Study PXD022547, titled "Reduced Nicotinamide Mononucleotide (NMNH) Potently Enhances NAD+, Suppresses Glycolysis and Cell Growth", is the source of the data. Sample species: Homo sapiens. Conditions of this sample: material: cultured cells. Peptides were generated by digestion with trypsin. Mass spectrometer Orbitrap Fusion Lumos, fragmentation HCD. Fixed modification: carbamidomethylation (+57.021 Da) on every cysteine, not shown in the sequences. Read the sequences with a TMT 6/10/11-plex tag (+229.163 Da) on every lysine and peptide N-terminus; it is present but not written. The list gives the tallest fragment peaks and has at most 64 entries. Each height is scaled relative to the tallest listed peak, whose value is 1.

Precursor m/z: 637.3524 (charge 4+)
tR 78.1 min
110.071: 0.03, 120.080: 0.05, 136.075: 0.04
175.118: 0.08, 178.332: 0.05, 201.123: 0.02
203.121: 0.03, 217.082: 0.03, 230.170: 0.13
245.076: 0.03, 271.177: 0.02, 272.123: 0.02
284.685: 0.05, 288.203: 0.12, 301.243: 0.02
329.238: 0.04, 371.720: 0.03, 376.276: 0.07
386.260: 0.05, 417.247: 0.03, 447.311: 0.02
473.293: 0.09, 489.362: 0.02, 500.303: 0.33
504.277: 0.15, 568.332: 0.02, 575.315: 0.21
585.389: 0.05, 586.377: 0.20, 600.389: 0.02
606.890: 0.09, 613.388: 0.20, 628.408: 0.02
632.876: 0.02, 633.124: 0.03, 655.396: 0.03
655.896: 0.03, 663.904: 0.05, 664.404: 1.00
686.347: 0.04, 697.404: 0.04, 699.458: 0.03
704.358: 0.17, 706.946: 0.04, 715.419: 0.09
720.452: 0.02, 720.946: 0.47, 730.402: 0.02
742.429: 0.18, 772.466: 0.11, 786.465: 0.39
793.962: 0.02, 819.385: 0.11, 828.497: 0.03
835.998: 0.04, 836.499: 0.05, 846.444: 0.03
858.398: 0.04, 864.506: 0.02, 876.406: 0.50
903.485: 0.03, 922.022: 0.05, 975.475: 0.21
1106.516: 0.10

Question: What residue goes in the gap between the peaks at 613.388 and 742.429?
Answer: A difference of 129.041 is observed; it matches glutamate (E), residue mass 129.043.

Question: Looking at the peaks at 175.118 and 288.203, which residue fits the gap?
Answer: A difference of 113.085 is observed; it matches leucine or isoleucine (L/I), residue mass 113.084.

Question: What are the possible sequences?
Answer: VGNIEIKDLMVGDEASELR
P(correct): 99%

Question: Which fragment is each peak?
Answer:
175.118,y(1)
217.082,internal-SE
230.170,intact tag
245.076,internal-DE
271.177,y(2)-NH3
272.123,internal-VGD
288.203,y(2)
301.243,a(1)
329.238,b(1)
386.260,b(2)
417.247,y(3)
473.293,internal-KD
500.303,b(3)
504.277,y(4)
575.315,y(5)
585.389,a(4)
586.377,internal-IKD
600.389,internal-EIK
606.890,b(7)^2
613.388,b(4)
655.396,b(8)-H2O^2
655.896,b(8)-NH3^2
664.404,b(8)^2
686.347,y(6)-H2O
699.458,internal-IKDL
704.358,y(6)
715.419,internal-EIKD
720.946,b(9)^2
742.429,b(5)
786.465,b(10)^2
819.385,y(7)
835.998,b(11)^2
836.499,b(11)^2 iso1
846.444,y(13)^2
858.398,y(8)-H2O
864.506,b(12)^2
876.406,y(8)
922.022,b(13)^2
975.475,y(9)
1106.516,y(10)

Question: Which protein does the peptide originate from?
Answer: Actin-related protein 2 (ACTR2, P61160), residues 47 to 65.

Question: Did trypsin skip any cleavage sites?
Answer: 1 in total, after K7.

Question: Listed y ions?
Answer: y1, y2, y3, y4, y5, y6, y7, y8, y9, y10 and y13.

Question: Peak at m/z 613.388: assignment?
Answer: m/z 613.388 corresponds to b(4), i.e. the first 4 residues (VGNI), charge 1+.